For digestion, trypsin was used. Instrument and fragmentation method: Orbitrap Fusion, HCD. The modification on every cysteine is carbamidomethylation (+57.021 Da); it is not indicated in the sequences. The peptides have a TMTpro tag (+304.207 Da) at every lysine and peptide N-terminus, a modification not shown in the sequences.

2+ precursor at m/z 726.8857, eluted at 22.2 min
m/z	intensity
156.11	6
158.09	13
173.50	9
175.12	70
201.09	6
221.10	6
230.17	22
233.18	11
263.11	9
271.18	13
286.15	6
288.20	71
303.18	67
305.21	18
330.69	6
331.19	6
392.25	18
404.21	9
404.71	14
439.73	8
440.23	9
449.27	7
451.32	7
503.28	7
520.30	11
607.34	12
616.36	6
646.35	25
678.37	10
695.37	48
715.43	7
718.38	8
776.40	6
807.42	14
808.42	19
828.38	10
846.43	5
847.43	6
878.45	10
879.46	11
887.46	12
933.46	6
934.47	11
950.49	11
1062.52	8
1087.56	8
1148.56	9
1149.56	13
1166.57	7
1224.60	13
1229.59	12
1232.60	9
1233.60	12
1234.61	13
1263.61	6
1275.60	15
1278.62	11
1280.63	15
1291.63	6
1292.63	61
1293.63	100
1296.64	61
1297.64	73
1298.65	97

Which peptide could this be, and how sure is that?
SQSAEAASELR
Probability: 99%

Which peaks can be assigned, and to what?
y_1 175.12, y_2 288.20, y_6 646.35, y_8 846.43, y_9 933.46, b_1 392.25, b_2 520.30, b_3 607.34, b_4 678.37, b_5 807.42, b_6 878.45, y_1-NH3 158.09, y_2-NH3 271.18, b_2-NH3 503.28, whole tag 305.21, y_8 isotope 847.43, b_6 isotope 879.46

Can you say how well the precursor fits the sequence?
That is an error of +1.9 ppm, since the calculated m/z is 726.8843.

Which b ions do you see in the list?
b1, b2, b3, b4, b5 and b6.